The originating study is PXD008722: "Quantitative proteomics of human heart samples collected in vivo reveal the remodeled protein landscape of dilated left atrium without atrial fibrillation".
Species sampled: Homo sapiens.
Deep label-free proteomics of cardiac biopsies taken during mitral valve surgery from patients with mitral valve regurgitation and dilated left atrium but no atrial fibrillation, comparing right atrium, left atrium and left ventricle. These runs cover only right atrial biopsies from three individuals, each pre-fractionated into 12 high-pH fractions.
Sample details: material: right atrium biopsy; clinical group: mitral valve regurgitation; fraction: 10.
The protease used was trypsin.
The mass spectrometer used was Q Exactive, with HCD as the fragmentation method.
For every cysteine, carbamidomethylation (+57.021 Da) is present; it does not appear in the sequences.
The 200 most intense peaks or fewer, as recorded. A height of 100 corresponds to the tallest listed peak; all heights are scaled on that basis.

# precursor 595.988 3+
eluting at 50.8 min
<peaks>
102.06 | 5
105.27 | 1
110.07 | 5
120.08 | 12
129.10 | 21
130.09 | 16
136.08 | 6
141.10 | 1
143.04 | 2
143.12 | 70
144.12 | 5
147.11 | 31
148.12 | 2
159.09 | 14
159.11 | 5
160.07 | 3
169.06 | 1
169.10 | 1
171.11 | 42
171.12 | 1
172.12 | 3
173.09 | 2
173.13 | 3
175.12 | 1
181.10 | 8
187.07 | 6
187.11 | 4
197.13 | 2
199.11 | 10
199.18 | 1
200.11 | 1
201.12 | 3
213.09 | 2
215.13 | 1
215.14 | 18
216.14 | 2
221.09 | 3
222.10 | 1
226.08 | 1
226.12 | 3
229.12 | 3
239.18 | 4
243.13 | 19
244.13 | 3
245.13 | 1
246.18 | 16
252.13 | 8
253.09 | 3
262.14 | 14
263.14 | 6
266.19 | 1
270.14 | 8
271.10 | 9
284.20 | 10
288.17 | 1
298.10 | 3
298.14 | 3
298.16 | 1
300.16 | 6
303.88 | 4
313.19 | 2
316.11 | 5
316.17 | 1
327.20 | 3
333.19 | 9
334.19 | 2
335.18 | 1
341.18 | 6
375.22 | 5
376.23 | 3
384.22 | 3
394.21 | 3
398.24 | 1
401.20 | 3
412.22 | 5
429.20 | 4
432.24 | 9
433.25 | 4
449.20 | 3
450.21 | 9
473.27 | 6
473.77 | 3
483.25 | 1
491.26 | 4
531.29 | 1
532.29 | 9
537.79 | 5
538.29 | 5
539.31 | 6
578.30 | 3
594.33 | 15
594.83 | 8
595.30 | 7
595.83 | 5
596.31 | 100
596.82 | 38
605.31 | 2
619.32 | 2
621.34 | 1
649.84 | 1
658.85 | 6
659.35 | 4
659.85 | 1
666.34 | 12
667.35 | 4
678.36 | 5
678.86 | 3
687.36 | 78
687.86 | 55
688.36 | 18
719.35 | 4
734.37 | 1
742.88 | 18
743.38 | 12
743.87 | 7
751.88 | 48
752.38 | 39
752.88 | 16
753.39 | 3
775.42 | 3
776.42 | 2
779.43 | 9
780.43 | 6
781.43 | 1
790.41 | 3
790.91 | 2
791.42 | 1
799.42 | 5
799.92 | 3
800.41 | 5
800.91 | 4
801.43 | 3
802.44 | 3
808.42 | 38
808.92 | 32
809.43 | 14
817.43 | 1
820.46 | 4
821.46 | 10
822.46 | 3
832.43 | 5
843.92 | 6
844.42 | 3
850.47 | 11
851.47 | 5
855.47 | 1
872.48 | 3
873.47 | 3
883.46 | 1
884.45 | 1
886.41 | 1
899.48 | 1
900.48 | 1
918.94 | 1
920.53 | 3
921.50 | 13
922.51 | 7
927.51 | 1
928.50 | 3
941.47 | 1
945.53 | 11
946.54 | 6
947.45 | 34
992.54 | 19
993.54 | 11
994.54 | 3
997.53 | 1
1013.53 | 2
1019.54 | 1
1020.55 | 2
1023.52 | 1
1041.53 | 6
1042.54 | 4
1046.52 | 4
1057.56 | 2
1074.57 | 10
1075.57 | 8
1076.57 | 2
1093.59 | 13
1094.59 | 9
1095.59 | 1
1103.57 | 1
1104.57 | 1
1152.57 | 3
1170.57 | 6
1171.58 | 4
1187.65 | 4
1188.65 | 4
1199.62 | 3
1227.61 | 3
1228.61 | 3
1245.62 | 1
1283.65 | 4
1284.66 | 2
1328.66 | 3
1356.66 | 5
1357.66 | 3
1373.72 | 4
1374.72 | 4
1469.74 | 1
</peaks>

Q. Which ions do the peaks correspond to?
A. 102.06 Imm-E | 129.10 y1-H2O | 130.09 y1-NH3 | 143.12 a2 | 144.12 a2 isotope | 147.11 y1 | 148.12 y1 isotope | 159.09 Imm-W | 169.06 int(EG-H2O) | 171.11 b2 | 172.12 b2 isotope | 187.07 int(EG) | 215.14 int(LE-CO) | 216.14 int(LE-CO) isotope | 243.13 int(LE) | 266.19 b3-H2O | 284.20 b3 | 298.10 int(EGE-H2O) | 300.16 int(LEG) | 316.11 int(EGE) | 316.17 y2-NH3 | 333.19 y2 | 334.19 y2 isotope | 429.20 int(LEGE) | 473.27 y9++ | 473.77 y9++ isotope | 491.26 y4 | 537.79 y10++ | 538.29 y10++ isotope | 594.33 y11++ | 594.83 y11++ isotope | 619.32 y6 | 649.84 y12-H2O++ | 658.85 y12++ | 659.35 y12++ isotope | 659.85 y12++ 2nd isotope | 678.36 y13-H2O++ | 678.86 y13-H2O++ isotope | 687.36 y13++ | 687.86 y13++ isotope | 688.36 y13++ 2nd isotope | 742.88 y14-H2O++ | 743.38 y14-H2O++ isotope | 743.87 y14-H2O++ 2nd isotope | 751.88 y14++ | 752.38 y14++ isotope | 752.88 y14++ 2nd isotope | 753.39 y14++ 3rd isotope | 775.42 y7 | 776.42 y7 isotope | 799.42 y15-H2O++ | 799.92 y15-H2O++ isotope | 808.42 y15++ | 808.92 y15++ isotope | 809.43 y15++ 2nd isotope | 927.51 y9-H2O | 928.50 y9-NH3 | 945.53 y9 | 1074.57 y10 | 1075.57 y10 isotope | 1076.57 y10 2nd isotope | 1187.65 y11 | 1188.65 y11 isotope | 1373.72 y13 | 1374.72 y13 isotope

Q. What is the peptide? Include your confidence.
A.
#1 GILEGELEGIRGAGTWK [99%]

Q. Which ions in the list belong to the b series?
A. b2 and b3.

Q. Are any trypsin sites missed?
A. 1, after R11.

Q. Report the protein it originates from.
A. 2-amino-3-ketobutyrate coenzyme A ligase, mitochondrial (GCAT, O75600), residues 29 to 45.